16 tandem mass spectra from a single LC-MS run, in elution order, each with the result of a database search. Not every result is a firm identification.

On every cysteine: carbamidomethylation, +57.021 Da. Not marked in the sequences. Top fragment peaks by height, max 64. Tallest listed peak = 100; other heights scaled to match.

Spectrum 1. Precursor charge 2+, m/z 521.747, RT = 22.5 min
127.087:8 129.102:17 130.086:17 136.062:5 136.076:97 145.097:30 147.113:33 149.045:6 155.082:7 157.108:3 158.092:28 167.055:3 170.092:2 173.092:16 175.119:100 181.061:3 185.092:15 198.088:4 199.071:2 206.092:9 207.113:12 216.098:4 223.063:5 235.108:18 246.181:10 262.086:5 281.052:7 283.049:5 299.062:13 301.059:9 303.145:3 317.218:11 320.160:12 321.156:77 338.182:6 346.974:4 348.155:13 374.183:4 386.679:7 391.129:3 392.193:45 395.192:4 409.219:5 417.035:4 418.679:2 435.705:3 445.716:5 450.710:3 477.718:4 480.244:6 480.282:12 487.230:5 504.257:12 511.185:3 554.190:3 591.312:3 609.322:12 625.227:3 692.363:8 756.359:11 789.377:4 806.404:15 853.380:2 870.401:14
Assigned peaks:
- Imm-Y, 136.076
- y1, 147.113
- a2, 145.097
- y1-H2O, 129.102
- y1-NH3, 130.086
- b2, 173.092
- y7-CH4SO, 806.404
- y7, 870.401
- y5, 609.322
- y4, 480.282
- y3, 317.218
- y6, 756.359
- y2, 246.181
- y6-CH4SO, 692.363
- b2-H2O, 155.082
- y8-NH3^2, 477.718
- int. NM(+15.99)EY, 554.190
- y7^2, 435.705
- int. NM(+15.99)E, 391.129
- y5-H2O, 591.312
- int. M(+15.99)EYA, 511.185
- y7-NH3, 853.380
Proposed sequence: ATNM(+15.99)EYAVK
Confidence: 0.99

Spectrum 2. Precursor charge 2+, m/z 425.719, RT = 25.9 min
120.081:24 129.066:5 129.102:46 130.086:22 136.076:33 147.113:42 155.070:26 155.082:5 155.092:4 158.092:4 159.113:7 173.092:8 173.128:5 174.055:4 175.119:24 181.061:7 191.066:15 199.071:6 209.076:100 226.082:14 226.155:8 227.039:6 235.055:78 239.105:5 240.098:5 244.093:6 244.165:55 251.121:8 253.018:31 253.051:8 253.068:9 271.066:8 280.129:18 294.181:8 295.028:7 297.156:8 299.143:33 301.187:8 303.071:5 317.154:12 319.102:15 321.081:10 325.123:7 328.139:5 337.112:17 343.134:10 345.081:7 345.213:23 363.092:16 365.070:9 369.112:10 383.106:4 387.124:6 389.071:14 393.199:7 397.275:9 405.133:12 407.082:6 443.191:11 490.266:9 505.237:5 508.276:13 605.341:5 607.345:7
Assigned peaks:
- y2, 244.165
- y1-H2O, 129.102
- y1, 147.113
- Imm-Y, 136.076
- y3, 345.213
- y1-NH3, 130.086
- b2-H2O, 226.082
- y4, 508.276
- y4-H2O, 490.266
- y2-H2O, 226.155
- y5, 607.345
- b2, 244.093
Proposed sequence: ENVYTPK
Confidence: 0.98

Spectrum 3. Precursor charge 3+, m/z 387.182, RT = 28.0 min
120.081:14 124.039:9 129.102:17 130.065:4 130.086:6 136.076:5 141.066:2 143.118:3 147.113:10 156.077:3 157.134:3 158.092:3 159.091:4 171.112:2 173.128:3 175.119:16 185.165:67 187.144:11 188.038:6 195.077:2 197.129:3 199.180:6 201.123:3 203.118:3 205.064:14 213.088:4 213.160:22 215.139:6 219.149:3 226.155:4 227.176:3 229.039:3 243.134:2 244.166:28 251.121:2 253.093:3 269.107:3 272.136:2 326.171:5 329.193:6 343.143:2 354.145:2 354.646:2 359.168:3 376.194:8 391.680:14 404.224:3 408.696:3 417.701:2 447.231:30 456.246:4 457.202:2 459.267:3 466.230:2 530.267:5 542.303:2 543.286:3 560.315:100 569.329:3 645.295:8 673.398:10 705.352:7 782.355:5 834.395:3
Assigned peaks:
- y1, 175.119
- y7^2, 391.680
- Imm-F, 120.081
- y6, 645.295
- y3, 329.193
- y5, 530.267
- y7, 782.355
- a2, 219.149
- y1-NH3, 158.092
- y8^2, 457.202
Proposed sequence: VFMHDNSPGR
Confidence: 0.90

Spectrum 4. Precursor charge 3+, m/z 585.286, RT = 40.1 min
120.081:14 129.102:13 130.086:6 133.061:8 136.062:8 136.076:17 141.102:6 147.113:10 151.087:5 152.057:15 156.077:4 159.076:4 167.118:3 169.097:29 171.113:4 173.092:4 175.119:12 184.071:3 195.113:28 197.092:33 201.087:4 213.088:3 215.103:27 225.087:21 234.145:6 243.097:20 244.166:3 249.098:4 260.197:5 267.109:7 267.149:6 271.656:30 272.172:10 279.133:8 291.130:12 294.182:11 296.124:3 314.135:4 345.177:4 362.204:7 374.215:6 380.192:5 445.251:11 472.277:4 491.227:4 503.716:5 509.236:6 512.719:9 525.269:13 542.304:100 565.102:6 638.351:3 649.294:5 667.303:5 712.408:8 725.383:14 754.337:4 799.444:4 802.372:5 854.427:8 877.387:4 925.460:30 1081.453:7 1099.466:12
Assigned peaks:
- y5, 542.304
- y5^2, 271.656
- y1, 175.119
- b11, 1099.466
- y4, 445.251
- b10-H2O^2, 512.719
- y7, 712.408
- b2, 267.109
- b11-H2O, 1081.453
- b4, 509.236
- y3, 374.215
- b6, 667.303
- b6-H2O, 649.294
- b3, 380.192
- b7, 754.337
- b2-H2O, 249.098
- y8, 799.444
- b4-H2O, 491.227
Proposed sequence: EHLESASSNSGIPAAQR
Confidence: 0.99

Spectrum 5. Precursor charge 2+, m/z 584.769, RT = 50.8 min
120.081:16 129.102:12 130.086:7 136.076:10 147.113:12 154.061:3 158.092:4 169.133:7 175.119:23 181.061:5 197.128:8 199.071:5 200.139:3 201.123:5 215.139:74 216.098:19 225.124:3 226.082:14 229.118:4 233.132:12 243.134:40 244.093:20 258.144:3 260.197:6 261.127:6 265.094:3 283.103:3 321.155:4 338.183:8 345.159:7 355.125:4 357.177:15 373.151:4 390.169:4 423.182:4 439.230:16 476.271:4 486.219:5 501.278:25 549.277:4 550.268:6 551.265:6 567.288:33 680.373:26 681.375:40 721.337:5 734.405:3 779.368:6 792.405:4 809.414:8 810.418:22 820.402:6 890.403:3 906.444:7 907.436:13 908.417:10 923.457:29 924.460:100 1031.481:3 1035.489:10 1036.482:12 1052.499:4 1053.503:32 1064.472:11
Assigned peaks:
- y4, 501.278
- y1, 175.119
- a2, 233.132
- y7, 908.417
- Imm-Y, 136.076
- b2-CH4SO, 197.128
- y6, 779.368
- b2, 261.127
- y1-NH3, 158.092
- b3, 390.169
- y7-H2O, 890.403
Proposed sequence: M(+15.99)LEYDPTQR
Confidence: 0.90

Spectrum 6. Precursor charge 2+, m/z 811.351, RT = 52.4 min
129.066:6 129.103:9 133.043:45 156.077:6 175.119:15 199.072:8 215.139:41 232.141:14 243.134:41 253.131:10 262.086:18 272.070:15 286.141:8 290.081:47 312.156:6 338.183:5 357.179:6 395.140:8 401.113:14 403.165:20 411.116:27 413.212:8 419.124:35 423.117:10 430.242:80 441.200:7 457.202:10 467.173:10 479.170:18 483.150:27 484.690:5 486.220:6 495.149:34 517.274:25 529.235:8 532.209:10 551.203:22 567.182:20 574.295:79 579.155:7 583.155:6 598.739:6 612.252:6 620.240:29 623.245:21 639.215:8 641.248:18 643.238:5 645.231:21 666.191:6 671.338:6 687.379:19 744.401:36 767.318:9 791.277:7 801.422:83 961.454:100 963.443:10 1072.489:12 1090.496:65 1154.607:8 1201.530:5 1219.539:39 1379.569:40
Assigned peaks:
- y10, 961.454
- y9, 801.422
- y4, 430.242
- y6, 574.295
- y11, 1090.496
- int. EC, 290.081
- Imm-C(cam), 133.043
- b2, 243.134
- a2, 215.139
- y13, 1379.569
- y12, 1219.539
- y8, 744.401
- int. ECE, 419.124
- y5, 517.274
- b3, 403.165
- y7, 687.379
- int. EC-CO, 262.086
- int. EC-H2O, 272.070
- y1, 175.119
- int. ECE-H2O, 401.113
- y2, 232.141
- y11-H2O, 1072.489
- b4, 532.209
- y4-NH3, 413.212
- int. SPT, 286.141
- int. CEEC, 579.155
- b5-H2O, 643.238
- y12-H2O, 1201.530
Proposed sequence: LECEECGGLGSPTGR
Confidence: 0.99

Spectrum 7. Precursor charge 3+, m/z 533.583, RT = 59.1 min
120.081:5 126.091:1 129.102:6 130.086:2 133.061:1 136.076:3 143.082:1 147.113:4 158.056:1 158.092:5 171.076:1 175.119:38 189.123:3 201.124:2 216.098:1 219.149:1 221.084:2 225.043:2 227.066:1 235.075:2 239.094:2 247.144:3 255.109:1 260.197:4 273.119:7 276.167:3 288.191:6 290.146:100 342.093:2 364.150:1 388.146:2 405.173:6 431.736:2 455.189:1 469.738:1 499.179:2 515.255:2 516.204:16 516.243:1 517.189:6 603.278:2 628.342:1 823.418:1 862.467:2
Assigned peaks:
- y1-H2O, 129.102
- Imm-F, 120.081
- y1, 147.113
- y2, 260.197
- y7, 862.467
- y1-NH3, 130.086
- b2, 235.075
- y7^2, 431.736
- b2-CH4SO, 171.076
Proposed sequence: M(+15.99)STANTDPFKDDLK
Confidence: 0.90

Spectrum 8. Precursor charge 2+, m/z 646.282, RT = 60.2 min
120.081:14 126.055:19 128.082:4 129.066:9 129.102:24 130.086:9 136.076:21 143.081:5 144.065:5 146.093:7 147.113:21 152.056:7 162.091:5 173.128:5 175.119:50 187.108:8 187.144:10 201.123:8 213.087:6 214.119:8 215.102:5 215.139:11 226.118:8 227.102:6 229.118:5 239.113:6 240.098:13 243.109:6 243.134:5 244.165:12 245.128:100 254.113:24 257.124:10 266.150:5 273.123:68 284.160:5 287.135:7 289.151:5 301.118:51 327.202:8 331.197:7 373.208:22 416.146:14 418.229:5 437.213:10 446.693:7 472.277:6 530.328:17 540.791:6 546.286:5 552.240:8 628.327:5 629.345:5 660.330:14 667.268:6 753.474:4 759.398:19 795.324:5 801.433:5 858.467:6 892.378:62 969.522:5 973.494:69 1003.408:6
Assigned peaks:
- y7, 892.378
- y1, 175.119
- b2-H2O, 254.113
- Imm-F, 120.081
- y3, 437.213
- y4, 552.240
- y7^2, 446.693
- y8-NH3, 1003.408
- y5, 667.268
- b1, 144.065
- y6, 795.324
Proposed sequence: (+42.01)-TQQPQDDFDR
Confidence: 0.99

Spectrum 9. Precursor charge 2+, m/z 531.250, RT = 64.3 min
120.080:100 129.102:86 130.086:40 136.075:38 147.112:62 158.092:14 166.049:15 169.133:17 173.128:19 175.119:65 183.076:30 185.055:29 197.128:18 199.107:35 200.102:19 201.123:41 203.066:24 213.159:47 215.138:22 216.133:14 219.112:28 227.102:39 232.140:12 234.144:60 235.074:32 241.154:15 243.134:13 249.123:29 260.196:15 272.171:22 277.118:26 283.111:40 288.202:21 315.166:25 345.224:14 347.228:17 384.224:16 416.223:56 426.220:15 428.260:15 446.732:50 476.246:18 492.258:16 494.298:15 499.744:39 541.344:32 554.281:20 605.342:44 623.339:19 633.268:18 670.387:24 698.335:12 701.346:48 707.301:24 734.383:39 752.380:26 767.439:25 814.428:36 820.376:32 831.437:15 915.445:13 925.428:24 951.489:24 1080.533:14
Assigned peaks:
- y1, 175.119
- y7^2, 416.223
- y5, 605.342
- y6, 734.383
- y5-CH4SO, 541.344
- y7-CH4SO, 767.439
- y6-CH4SO, 670.387
- a2, 203.066
- y4, 492.258
- y7-CH4SO^2, 384.224
- y4-CH4SO, 428.260
- y7, 831.437
- y3, 345.224
- y1-NH3, 158.092
- y2, 232.140
Proposed sequence: DDPELM(+15.99)LGR
Confidence: 0.99

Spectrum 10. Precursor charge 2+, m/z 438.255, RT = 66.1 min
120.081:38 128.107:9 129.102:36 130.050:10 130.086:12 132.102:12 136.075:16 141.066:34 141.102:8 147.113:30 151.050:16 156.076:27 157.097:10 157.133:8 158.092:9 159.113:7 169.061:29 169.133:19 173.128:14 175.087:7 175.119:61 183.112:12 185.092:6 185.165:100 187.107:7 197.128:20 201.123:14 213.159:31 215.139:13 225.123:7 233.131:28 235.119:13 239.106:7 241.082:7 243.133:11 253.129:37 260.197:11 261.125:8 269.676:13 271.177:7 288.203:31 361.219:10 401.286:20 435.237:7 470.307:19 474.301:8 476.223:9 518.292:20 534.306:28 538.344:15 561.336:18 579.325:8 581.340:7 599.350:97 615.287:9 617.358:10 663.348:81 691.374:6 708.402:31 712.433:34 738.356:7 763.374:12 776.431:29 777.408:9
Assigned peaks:
- a2, 185.165
- y5-CH4SO, 599.350
- y5, 663.348
- y1, 175.119
- y6-CH4SO, 712.433
- y2, 288.203
- b2, 213.159
- y6, 776.431
- y4, 534.306
- y4-CH4SO, 470.307
- y1-NH3, 158.092
- y2-NH3, 271.177
- y3, 435.237
Proposed sequence: VLEVM(+15.99)LR
Confidence: 0.99

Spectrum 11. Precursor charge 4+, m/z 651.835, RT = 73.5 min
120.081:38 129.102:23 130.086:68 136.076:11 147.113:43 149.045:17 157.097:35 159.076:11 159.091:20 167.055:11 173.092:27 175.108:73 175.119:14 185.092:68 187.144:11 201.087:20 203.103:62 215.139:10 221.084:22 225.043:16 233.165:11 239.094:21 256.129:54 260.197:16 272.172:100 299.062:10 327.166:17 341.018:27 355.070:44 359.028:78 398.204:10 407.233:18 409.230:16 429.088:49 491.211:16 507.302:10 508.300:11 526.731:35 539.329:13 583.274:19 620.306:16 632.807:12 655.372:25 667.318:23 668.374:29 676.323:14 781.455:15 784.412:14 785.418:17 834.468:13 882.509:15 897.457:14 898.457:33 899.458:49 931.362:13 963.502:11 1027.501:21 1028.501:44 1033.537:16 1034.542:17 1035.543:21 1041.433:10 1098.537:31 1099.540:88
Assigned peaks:
- y1-NH3, 130.086
- y1, 147.113
- Imm-F, 120.081
- b10^2, 526.731
- y6, 668.374
- b13-H2O^2, 667.318
- y1-H2O, 129.102
- b11^2, 583.274
- b9^2, 491.211
- y8, 882.509
- y7, 781.455
- b13^2, 676.323
- y5, 539.329
- b12^2, 632.807
Proposed sequence: FNSHESAAHAIVSVNGTTIEGHVVK
Confidence: 0.90

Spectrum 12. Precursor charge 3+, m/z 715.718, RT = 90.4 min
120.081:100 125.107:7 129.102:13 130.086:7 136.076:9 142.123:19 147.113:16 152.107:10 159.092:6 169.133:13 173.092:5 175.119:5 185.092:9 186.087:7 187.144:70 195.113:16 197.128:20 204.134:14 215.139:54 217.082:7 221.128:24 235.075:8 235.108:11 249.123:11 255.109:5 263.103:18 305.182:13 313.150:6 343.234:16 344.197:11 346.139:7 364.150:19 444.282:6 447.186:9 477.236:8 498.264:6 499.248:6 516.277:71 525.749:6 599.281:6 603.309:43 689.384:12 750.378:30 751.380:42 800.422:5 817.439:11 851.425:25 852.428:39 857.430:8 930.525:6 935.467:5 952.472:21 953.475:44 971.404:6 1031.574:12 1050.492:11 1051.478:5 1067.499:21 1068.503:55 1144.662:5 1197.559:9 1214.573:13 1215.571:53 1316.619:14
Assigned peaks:
- y3, 343.234
- y1, 147.113
- y1-H2O, 129.102
- y7, 689.384
- y10, 1031.574
- y8, 817.439
- b2, 186.087
- y1-NH3, 130.086
- y9, 930.525
- b7-H2O, 599.281
- y4, 444.282
- y11, 1144.662
- y8-NH3, 800.422
- b3-H2O, 255.109
Proposed sequence: ANSATTATPSVLTIQSSATPVK
Confidence: 0.90
Probably mixed in: LTFDTTFSPNTGK [z=2] - y2 204.134, b2 215.139, y3 305.182, b4 477.236, y5 516.277, y6 603.309, y7 750.378, y8 851.425, y9 952.472, y10 1067.499, y11 1214.573

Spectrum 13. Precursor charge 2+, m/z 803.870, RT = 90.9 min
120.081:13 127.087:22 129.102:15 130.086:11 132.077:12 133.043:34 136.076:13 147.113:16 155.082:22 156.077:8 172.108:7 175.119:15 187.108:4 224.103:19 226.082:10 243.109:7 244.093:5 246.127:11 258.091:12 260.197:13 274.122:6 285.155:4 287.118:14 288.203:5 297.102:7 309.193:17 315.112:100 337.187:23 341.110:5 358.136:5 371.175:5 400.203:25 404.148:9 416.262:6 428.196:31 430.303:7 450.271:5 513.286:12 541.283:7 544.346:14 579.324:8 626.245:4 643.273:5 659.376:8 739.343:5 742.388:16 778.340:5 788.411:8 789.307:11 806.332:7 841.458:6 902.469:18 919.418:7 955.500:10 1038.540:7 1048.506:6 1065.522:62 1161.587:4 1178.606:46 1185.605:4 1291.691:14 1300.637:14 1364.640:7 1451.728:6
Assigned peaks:
- y5, 742.388
- y1, 175.119
- y10-CH4SO, 1300.637
- Imm-Y, 136.076
- Imm-F, 120.081
- b2-NH3, 226.082
- y7, 955.500
- y4, 579.324
- y8-CH4SO, 1038.540
- b2, 243.109
- y10, 1364.640
- y6, 841.458
- y3, 416.262
- b3, 358.136
- b3-NH3, 341.110
- y2, 288.203
- y9-CH4SO, 1185.605
Proposed sequence: NQDFM(+15.99)NVYYQIR
Confidence: 0.90
Probably mixed in: GPCIIYNEDNGIIK [z=2] - y1 147.113, b2 155.082, y2 260.197, b3 315.112, b4 428.196, y4 430.303, b5 541.283, y5 544.346, y6 659.376, y7 788.411, y9 1065.522, y10 1178.606, y11 1291.691, y12 1451.728

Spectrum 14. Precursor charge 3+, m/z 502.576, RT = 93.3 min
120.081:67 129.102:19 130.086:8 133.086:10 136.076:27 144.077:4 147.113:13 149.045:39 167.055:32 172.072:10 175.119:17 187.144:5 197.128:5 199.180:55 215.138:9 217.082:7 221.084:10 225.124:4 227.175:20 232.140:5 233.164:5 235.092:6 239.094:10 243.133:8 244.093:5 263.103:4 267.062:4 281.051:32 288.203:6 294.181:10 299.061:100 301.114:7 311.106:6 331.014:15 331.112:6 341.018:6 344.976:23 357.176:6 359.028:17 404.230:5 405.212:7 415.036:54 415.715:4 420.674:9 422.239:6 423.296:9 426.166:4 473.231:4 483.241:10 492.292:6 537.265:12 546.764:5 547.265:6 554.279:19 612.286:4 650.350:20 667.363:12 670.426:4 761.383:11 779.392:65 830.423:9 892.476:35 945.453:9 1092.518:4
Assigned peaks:
- Imm-F, 120.081
- Imm-Y, 136.076
- y5, 554.279
- y1, 175.119
- y6, 667.363
- y4, 483.241
- b2, 172.072
- y8, 945.453
- y7, 830.423
- b3, 301.114
- y9^2 isotope, 547.265
- y9^2, 546.764
- y2, 232.140
- y8^2, 473.231
- a2, 144.077
- int. FDY, 426.166
- y7^2, 415.715
- y9, 1092.518
Proposed sequence: NGEIFDYLANHGR
Confidence: 0.99

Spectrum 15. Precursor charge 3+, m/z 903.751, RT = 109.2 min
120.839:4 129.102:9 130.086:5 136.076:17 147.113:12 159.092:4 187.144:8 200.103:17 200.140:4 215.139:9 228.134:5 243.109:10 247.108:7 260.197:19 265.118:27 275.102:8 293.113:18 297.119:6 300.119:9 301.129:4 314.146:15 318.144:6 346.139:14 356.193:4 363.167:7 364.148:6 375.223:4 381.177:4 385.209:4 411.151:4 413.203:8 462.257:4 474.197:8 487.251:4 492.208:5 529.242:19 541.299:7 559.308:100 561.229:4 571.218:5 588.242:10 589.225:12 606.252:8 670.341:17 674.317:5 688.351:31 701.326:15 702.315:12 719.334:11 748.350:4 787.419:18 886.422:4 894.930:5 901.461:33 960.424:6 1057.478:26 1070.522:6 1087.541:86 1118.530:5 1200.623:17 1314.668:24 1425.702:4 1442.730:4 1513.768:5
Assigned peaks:
- y10, 1057.478
- y10^2, 529.242
- Imm-Y, 136.076
- y1, 147.113
- y1-H2O, 129.102
- b2, 215.139
- a2, 187.144
- y9, 960.424
- y1-NH3, 130.086
- y4, 487.251
- y7, 748.350
Proposed sequence: TLMTPVQNLEQSYM(+15.99)PPDSSSPENK
Confidence: 0.55
Also possible: TLM(+15.99)TPVQNLEQSYMPPDSSSPENK (prob. 0.30)
Probably mixed in: EYAQNIWNVEPSDLK [z=2] - y2 260.197, b2 293.113, b3 364.148, y3 375.223, y4 462.257, b4 492.208, y5 559.308, b5 606.252, y6 688.351, b6 719.334, y7 787.419, y8 901.461, y9 1087.541, b9 1118.530, y10 1200.623, y11 1314.668, y12 1442.730, y13 1513.768

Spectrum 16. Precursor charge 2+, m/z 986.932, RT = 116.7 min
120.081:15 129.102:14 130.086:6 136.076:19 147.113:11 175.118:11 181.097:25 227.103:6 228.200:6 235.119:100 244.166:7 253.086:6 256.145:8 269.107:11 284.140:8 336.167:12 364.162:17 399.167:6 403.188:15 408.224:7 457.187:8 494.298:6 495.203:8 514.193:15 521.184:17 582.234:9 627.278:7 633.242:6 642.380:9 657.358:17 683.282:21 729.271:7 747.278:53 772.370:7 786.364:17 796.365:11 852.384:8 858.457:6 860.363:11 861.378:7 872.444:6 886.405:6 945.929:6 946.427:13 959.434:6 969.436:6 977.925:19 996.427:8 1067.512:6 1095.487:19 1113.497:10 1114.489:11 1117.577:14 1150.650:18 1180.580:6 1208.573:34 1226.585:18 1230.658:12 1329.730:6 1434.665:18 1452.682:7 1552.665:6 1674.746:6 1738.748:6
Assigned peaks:
- b2, 235.119
- y6, 747.278
- b10-H2O, 1208.573
- y6-CH4SO, 683.282
- Imm-Y, 136.076
- b9-H2O, 1095.487
- parent-H2O^2, 977.925
- b12-H2O, 1434.665
- b10, 1226.585
- int. PEH, 364.162
- y4, 521.184
- b13-H2O^2, 786.364
- int. PWDD, 514.193
- b3-H2O, 403.188
- int. HM, 269.107
- y7, 860.363
- y7-CH4SO, 796.365
- b9, 1113.497
- int. PEHMS, 582.234
- y4-CH4SO, 457.187
- int. PW, 284.140
- int. PEHM, 495.203
- int. PW-CO, 256.145
- b8-H2O, 996.427
- b12, 1452.682
- int. PWDDI, 627.278
- y6-H2O, 729.271
- b5-H2O, 633.242
- int. PWD, 399.167
- y14, 1738.748
- y14-CH4SO, 1674.746
- int. PE, 227.103
- y8, 959.434
- y2, 253.086
- y13, 1552.665
Proposed sequence: HPWDDISYVLPEHMSM(+15.99)
Confidence: 0.60
Also possible: HPWDDISYVLPEHM(+15.99)SM (prob. 0.25)

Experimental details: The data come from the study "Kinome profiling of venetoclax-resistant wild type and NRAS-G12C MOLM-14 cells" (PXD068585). Species: Homo sapiens. Experimental condition: strain: MOLM-14; material: cells; genotype: NRAS G12C; extract: multiplexed kinase inhibitor bead enrichment. Digest: trypsin. For these measurements the instrument was Q Exactive HF and fragmentation was done by HCD.